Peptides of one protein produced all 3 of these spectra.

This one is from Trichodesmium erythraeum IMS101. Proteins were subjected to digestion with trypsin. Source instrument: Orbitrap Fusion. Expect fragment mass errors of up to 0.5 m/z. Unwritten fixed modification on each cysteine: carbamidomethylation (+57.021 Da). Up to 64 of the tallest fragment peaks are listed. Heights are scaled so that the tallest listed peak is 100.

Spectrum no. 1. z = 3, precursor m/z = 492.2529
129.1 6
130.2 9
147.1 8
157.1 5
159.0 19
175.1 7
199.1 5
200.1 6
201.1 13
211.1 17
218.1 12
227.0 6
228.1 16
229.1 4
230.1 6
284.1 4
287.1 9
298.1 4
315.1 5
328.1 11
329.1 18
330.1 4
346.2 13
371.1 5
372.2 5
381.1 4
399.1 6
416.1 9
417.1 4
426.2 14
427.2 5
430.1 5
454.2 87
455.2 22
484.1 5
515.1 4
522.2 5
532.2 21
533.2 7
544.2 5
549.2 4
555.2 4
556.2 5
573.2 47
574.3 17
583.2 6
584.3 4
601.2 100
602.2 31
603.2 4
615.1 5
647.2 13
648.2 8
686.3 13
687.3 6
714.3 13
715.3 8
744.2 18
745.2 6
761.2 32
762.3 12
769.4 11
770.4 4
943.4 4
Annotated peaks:
147.1: y1+
218.1: y2+
346.2: y3+
532.2: y4+
647.2: y5+
761.2: y6+
381.1: y6++
228.1: b2+
454.2: b4+
601.2: b5+
714.3: b6+
943.4: b8+
201.1: y2-NH3+
328.1: y3-H2O+
329.1: y3-NH3+
744.2: y6-NH3+
211.1: b2-NH3+
583.2: b5-H2O+
426.2: a4+
573.2: a5+
159.0: imm(W)
455.2: b4+ isotope
533.2: y4+ isotope
602.2: b5+ isotope
745.2: y6-NH3+ isotope
762.3: y6+ isotope
Possible identities:
1. ARPEFLNDWQAK: 99%

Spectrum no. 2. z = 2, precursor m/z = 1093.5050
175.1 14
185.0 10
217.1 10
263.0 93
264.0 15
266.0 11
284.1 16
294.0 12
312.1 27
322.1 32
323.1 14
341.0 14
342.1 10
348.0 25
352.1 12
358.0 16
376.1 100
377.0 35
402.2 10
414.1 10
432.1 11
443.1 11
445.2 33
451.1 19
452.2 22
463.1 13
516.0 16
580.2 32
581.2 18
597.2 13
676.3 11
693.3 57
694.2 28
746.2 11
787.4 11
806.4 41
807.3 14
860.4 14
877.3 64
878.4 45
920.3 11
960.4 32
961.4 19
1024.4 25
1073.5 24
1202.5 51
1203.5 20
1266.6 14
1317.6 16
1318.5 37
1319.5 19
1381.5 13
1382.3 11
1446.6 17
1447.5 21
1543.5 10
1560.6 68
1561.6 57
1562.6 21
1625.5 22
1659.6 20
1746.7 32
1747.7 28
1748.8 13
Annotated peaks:
175.1: y1+
322.1: y2+
451.1: y3+
580.2: y4+
693.3: y5+
806.4: y6+
877.3: y7+
1024.4: y8+
1266.6: y10+
1381.5: y11+
263.0: b2+
376.1: b3+
463.1: b4+
676.3: b6+
920.3: b8+
860.4: y7-NH3+
358.0: b3-H2O+
445.2: b4-H2O+
787.4: b7-H2O+
348.0: a3+
377.0: b3+ isotope
694.2: y5+ isotope
807.3: y6+ isotope
878.4: y7+ isotope
Possible identities:
1. M[Oxidation]DISVNEDELM[Oxidation]AILEEFR: 99%

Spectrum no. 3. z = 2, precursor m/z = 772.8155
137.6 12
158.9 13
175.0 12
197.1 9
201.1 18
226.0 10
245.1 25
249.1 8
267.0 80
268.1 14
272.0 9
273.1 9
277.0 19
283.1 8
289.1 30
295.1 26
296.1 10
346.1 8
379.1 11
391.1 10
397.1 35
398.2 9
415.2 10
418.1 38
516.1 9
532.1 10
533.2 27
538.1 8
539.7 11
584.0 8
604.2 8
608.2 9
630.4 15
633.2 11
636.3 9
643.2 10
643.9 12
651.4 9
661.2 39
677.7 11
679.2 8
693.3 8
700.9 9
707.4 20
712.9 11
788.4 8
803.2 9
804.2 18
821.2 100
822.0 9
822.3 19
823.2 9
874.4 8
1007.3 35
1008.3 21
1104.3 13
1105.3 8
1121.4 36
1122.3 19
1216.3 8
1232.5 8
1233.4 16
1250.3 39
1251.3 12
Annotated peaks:
175.0: y1+
289.1: y2+
418.1: y3+
533.2: y4+
661.2: y5+
821.2: y6+
1007.3: y7+
1121.4: y8+
1250.3: y9+
295.1: b2+
538.1: b4+
272.0: y2-NH3+
516.1: y4-NH3+
643.2: y5-H2O+
803.2: y6-H2O+
804.2: y6-NH3+
1104.3: y8-NH3+
1232.5: y9-H2O+
1233.4: y9-NH3+
277.0: b2-H2O+
267.0: a2+
158.9: imm(W)
1008.3: y7+ isotope
1105.3: y8-NH3+ isotope
1122.3: y8+ isotope
1251.3: y9+ isotope
Possible identities:
1. FFENWCQDENR: 99%

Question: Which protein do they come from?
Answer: Magnesium-protoporphyrin IX monomethyl ester [oxidative] cyclase (acsF, Q118B4).

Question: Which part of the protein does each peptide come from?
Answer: MDISVNEDELMAILEEFR (41-58), FFENWCQDENR (203-213), ARPEFLNDWQAK (224-235).

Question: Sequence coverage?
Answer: 41 of 358 residues (11%).